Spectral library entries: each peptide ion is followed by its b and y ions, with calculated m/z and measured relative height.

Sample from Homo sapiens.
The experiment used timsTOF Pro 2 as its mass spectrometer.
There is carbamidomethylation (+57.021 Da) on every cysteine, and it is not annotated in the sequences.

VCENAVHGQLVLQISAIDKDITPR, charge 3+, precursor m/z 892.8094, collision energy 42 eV
260.106; 0.34 = b2
389.149; 0.23 = b3
434.193; 0.49 = b8^2+
479.272; 1.00 = y8^2+
486.303; 0.76 = y4
498.222; 0.76 = b9^2+
503.192; 0.12 = b4
514.790; 0.29 = y9^2+
554.764; 0.81 = b10^2+
558.306; 0.69 = y10^2+
574.229; 0.24 = b5
601.330; 0.88 = y5
604.298; 0.64 = b11^2+
660.840; 0.23 = b12^2+
673.297; 0.72 = b6
678.878; 0.48 = y12^2+
724.869; 0.72 = b13^2+
729.425; 0.54 = y6
735.420; 0.11 = y13^2+
781.411; 0.98 = b14^2+
810.356; 0.46 = b7
824.927; 0.86 = b15^2+
844.452; 0.38 = y7
860.446; 0.26 = b16^2+
934.036; 0.83 = y17^2+
957.536; 0.23 = y8
995.436; 0.90 = b9
1002.565; 0.70 = y18^2+
1028.573; 0.41 = y9
1052.100; 0.37 = y19^2+
1087.618; 0.24 = y20^2+
1096.062; 0.26 = b20^2+
1108.520; 0.14 = b10
1115.605; 0.80 = y10
1144.640; 0.48 = y21^2+
1203.128; 0.21 = b22^2+
1207.589; 0.43 = b11
1209.161; 0.11 = y22^2+
1228.690; 0.11 = y11
1320.673; 0.50 = b12
1356.748; 0.33 = y12
1448.731; 0.47 = b13
1469.832; 0.11 = y13
1648.848; 0.26 = b15

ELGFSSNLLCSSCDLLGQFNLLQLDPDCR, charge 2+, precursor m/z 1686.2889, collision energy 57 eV
547.229; 0.15 = y4
662.256; 0.37 = y5
775.340; 0.16 = y6
848.415; 0.68 = b8
903.399; 0.54 = y7
1121.530; 1.00 = b10
1390.678; 0.16 = y11
1688.842; 0.37 = y14

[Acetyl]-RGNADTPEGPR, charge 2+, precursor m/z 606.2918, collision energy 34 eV
272.172; 1.00 = y2
458.236; 0.79 = y4
657.295; 0.39 = b6
940.412; 0.58 = b9
956.443; 0.15 = y9

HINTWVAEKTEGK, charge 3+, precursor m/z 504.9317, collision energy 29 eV
251.150; 0.13 = b2
326.664; 0.30 = b5^2+
333.177; 0.34 = y3
365.193; 0.43 = b3
381.703; 0.33 = y7^2+
411.716; 0.43 = b7^2+
434.225; 0.47 = y4
466.241; 0.64 = b4
524.277; 1.00 = y9^2+
562.320; 0.50 = y5
652.320; 0.75 = b5
655.330; 0.07 = b11^2+
691.362; 0.47 = y6
751.389; 0.15 = b6
762.399; 0.37 = y7
822.426; 0.30 = b7
861.468; 0.37 = y8
951.468; 0.25 = b8
1047.547; 0.07 = y9
1148.595; 0.15 = y10

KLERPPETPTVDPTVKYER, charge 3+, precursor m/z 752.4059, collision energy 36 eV
425.743; 0.19 = b7^2+
446.748; 0.87 = y7^2+
467.225; 0.42 = y3
476.267; 0.09 = b8^2+
504.261; 0.33 = y8^2+
524.793; 0.07 = b9^2+
553.796; 1.00 = y9^2+
575.317; 0.25 = b10^2+
595.320; 0.40 = y4
604.320; 0.07 = y10^2+
624.383; 0.15 = b5
624.851; 0.57 = b11^2+
652.846; 0.51 = y11^2+
682.364; 0.53 = b12^2+
694.388; 0.17 = y5
767.891; 0.06 = y13^2+
795.436; 0.16 = y6
816.417; 0.15 = y14^2+
850.478; 0.20 = b7
864.944; 0.14 = y15^2+
892.489; 0.23 = y7
951.526; 0.29 = b8
976.528; 0.06 = b17^2+
1007.516; 0.20 = y8
1041.049; 0.06 = b18^2+
1064.058; 0.29 = y18^2+
1106.584; 0.15 = y9
1248.695; 0.14 = b11
1304.684; 0.08 = y11
1363.722; 0.19 = b12
1660.891; 0.12 = b15

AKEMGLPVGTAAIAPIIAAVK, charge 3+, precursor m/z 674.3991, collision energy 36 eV
388.255; 0.47 = y4
501.340; 0.35 = y5
614.424; 0.49 = y6
630.328; 0.15 = b6
696.435; 0.14 = y15^2+
704.387; 1.00 = b15^2+
711.476; 0.28 = y7
883.471; 0.27 = b9
895.598; 0.37 = y9
966.635; 0.83 = y10
1037.672; 0.52 = y11
1126.593; 0.26 = b12

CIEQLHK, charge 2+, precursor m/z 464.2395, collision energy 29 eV
274.122; 0.82 = b2
284.172; 1.00 = y2
397.256; 0.44 = y3
403.165; 0.15 = b3
525.314; 0.73 = y4
654.357; 0.68 = y5
767.441; 0.15 = y6
781.366; 0.17 = b6

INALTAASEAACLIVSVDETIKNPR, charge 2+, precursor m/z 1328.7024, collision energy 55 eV
386.215; 0.55 = y3
514.310; 0.71 = y4
584.340; 1.00 = b6
655.377; 0.41 = b7
728.441; 0.56 = y6
857.484; 0.15 = y7
1013.526; 0.77 = b11
1158.611; 0.71 = y10
1257.680; 0.64 = y11
1399.725; 0.17 = b14
1483.848; 0.55 = y13

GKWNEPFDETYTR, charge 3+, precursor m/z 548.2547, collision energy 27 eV
270.642; 0.15 = y4^2+
276.167; 0.22 = y2
356.674; 0.14 = b6^2+
372.203; 0.29 = b3
439.230; 1.00 = y3
486.246; 0.27 = b4
487.722; 0.20 = b8^2+
514.738; 0.21 = y8^2+
540.278; 0.96 = y4
552.243; 0.50 = b9^2+
615.289; 0.48 = b5
669.320; 0.36 = y5
712.341; 0.13 = b6
784.347; 0.41 = y6
859.410; 0.11 = b7
931.416; 0.38 = y7
974.437; 0.13 = b8
1028.468; 0.43 = y8
1103.479; 0.24 = b9
1157.511; 0.07 = y9